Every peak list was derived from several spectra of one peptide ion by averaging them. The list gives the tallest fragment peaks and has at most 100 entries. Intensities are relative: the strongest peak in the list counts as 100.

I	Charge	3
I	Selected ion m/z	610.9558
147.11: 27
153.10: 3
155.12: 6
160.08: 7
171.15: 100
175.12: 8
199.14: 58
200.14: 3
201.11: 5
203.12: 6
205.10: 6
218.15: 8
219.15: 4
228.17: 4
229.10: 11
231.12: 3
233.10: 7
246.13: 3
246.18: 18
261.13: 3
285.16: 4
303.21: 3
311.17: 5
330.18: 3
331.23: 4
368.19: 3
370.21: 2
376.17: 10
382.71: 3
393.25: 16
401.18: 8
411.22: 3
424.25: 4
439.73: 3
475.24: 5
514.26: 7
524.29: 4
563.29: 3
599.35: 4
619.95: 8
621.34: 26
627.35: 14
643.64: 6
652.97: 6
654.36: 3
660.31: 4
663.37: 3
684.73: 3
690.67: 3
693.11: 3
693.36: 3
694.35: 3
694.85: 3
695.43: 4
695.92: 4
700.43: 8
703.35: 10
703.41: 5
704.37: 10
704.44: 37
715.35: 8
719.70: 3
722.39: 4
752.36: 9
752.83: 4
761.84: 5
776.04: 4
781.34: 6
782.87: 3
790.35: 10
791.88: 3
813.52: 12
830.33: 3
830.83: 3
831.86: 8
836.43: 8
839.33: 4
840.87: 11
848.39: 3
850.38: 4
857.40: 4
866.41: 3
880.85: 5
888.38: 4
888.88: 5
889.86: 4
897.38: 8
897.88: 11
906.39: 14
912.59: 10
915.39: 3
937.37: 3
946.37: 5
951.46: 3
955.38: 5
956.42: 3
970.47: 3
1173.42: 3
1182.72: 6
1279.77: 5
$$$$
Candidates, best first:
1. VVMT(+79.97)GPSKDNTPMFVK | 0.60
2. VVMTGPS(+79.97)KDNTPMFVK | 0.35
These differ only in where the modification sits.
From protein: Glyceraldehyde-3-phosphate dehydrogenase A (gapA, P0A9B2)
Residues: 117-132
Taxon: Escherichia coli
Labelled peaks, taking the likeliest candidate:
y1 147.11
a2 171.15
b2 199.14
y2-18 228.17
y2 246.18
b3 330.18
internal GPSK 370.21
internal PMF 376.17
y3 393.25
internal PMFV 475.24
y4 524.29
y5 621.34
y6-18 704.37
y6 722.39
y7 836.43
y8 951.46

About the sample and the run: The sample under study is from Escherichia coli. MS2 fragmentation method: HCD.